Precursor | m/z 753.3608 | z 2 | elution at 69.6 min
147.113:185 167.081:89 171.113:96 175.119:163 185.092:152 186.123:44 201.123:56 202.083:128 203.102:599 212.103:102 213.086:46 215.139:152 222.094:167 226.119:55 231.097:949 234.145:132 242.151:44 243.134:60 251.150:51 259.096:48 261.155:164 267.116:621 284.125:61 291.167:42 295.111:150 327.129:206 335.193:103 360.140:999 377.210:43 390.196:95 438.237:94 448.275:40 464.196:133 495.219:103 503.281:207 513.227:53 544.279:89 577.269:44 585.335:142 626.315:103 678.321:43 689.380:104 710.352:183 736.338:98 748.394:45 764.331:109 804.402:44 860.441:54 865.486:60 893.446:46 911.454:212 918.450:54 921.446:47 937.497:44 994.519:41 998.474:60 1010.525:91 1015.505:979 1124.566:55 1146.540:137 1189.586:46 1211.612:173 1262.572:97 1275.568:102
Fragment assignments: 147.113 = y1 +K | 234.145 = y2 +S | 335.193 = y3 +T | 448.275 = y4 +I | 585.335 = y5 +H | 748.394 = y6 +Y | 911.454 = y7 +Y | 1010.525 = y8 +V | 1124.566 = y9 +N | 1211.612 = y10 +S | 295.111 = b2 +MY | 893.446 = y7-18 | 577.269 = b9-18^2+ | 267.116 = a2
Peptide: MYSNVYYHITSK
Assignment confidence: 0.99
PTMs: none
Mass error: +3.3 ppm
Matched intensity: 21%
Backbone bonds with an ion: 10 of 11
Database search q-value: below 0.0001
Protein: Chromosome alignment-maintaining phosphoprotein 1 (CHAMP1, Q96JM3)
Position in protein: 73-84
Organism: Homo sapiens
Measured neutral mass: 1504.707 Da
Stretches of unproven order: M1-Y2

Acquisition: In terms of species, the sample is from Homo sapiens. Recorded for this sample: material: primary meningeal cells; extract: tryptic digest, total proteome. enzyme=trypsin. MS instrument: Q Exactive HF.